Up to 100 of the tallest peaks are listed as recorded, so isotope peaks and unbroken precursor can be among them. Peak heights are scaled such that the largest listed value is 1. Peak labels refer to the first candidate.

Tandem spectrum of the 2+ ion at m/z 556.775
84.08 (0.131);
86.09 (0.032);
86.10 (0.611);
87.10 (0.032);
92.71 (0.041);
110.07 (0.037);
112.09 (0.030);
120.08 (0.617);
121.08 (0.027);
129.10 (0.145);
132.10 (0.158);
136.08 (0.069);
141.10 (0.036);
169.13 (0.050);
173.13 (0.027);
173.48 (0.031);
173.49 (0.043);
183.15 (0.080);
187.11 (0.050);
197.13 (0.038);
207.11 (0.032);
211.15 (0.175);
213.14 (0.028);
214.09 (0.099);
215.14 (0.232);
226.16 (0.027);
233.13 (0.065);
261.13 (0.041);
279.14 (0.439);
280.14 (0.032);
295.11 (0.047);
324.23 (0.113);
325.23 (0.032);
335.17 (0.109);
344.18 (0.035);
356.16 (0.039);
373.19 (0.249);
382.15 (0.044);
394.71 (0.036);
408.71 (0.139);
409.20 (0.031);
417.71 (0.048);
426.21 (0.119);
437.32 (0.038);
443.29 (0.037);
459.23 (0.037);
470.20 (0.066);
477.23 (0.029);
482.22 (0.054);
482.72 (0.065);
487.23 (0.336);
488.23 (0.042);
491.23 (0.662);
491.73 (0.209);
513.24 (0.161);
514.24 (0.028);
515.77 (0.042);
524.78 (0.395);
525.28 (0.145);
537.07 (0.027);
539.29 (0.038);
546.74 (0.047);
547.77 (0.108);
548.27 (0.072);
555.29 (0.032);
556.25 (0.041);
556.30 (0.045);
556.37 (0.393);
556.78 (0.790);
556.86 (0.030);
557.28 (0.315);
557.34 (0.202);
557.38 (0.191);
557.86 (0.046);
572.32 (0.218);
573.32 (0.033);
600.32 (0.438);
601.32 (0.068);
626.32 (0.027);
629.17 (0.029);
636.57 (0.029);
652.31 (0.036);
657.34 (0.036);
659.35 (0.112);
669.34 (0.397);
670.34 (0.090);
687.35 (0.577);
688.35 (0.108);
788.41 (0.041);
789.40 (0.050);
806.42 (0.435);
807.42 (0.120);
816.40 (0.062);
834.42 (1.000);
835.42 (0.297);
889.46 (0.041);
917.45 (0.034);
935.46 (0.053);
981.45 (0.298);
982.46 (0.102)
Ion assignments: y1 (132.10), y2 (279.14), y3 (426.21), y4 (513.24), y5 (626.32), b3 (373.19), b4 (487.23), b5 (600.32), b6 (687.35), b6^2 (344.18), b7 (834.42), b7^2 (417.71), b8 (981.45), b8^2 (491.23), y2-CH4SO (215.14), y2-H2O (261.13), b3-NH3 (356.16), b4-NH3 (470.20), b6-H2O (669.34), b6-H2O^2 (335.17), b7-H2O (816.40), b7-H2O^2 (408.71), b8-CH4SO (917.45), b8-H2O^2 (482.22), b8-NH3^2 (482.72), a4 (459.23), a5 (572.32), a6 (659.35), a7 (806.42), prec-CH4SO^2 (524.78), prec-H2O^2 (547.77), prec^2 (556.78), internal FM[Oxidation] (295.11), internal SFM[Oxidation] (382.15), imm. L/I (86.10), imm. R-NH3 (112.09), imm. F (120.08), imm. L/I+i (87.10), imm. F+i (121.08), y2+i (280.14), b7-H2O^2+i (409.20), b4+i (488.23), b8^2+i (491.73), y4+i (514.24), prec-CH4SO^2+i (525.28), prec-H2O^2+i (548.27), prec^2+i (557.28), a5+i (573.32), b5+i (601.32), b6-H2O+i (670.34), b6+i (688.35), a7+i (807.42), b7+i (835.42), b8+i (982.46)
Candidate: RTDNISFM[Oxidation]L, probability 99%
Modified residues: oxidation on M8
Intensity explained: 79%
Cleavages seen: 6 of 8
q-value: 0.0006
Source protein: Tyrosine-protein kinase JAK1 (JAK1, P23458)
Precursor neutral mass: 1111.535 Da
Order not fixed by the main ion series: R1-D3

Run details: Sample from Homo sapiens. The sample: run type: fraction series; strain: SK-N-MC expressing HLA-A*02:01; material: cells; health: Ewing sarcoma; treatment: interferon gamma; dose: 100 IU/mL; time: 24 h; extract: HLA class I peptides (bb7.2 immunoprecipitation); fraction: 8. Peptides analyzed as is, no protease digest. The fragmentation method was HCD, and the measurements were made on Orbitrap Fusion.